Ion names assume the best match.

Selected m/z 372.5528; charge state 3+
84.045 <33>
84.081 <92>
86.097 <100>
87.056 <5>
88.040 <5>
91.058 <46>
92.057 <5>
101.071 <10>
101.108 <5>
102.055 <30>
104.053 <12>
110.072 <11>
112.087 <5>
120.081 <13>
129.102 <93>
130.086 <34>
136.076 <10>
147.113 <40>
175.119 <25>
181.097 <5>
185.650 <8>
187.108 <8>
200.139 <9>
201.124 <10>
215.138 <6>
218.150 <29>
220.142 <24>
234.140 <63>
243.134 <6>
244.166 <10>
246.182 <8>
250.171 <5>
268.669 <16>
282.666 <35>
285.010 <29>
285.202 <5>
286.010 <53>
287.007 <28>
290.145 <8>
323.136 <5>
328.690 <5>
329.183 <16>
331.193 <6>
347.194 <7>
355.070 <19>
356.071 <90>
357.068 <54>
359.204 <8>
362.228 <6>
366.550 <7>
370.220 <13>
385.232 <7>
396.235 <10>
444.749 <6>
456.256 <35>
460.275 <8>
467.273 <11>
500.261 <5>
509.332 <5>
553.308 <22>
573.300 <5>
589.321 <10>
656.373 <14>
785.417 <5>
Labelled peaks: 147.113 [y1 +K], 218.150 [y2 +A], 347.194 [y3 +E], 460.275 [y4 +I], 589.321 [y5 +E], 285.202 [b2 +RK], 656.373 [b5 +LEE], 328.690 [b5++], 385.232 [b6++ +I], 129.102 [y1-H2O], 130.086 [y1-NH3], 200.139 [y2-H2O], 201.124 [y2-NH3], 329.183 [y3-H2O], 366.550 [parent-H2O+++], 84.045 [imm(E-H2O)], 84.081 [imm(K-NH3)], 86.097 [imm(L/I)], 101.108 [imm(K)], 102.055 [imm(E)], 112.087 [imm(R-NH3)]
Possible sequences:
1. RKLEEIEAK (confident)
PTMs: none | Formula: C48H86N14O16 | Calculated monoisotopic mass: 1114.6346 Da | Share of listed intensity explained: 42% | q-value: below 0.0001

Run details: The study covers Homo sapiens and Mus musculus. Protease for the digest: trypsin. The experiment used Q Exactive as its mass spectrometer.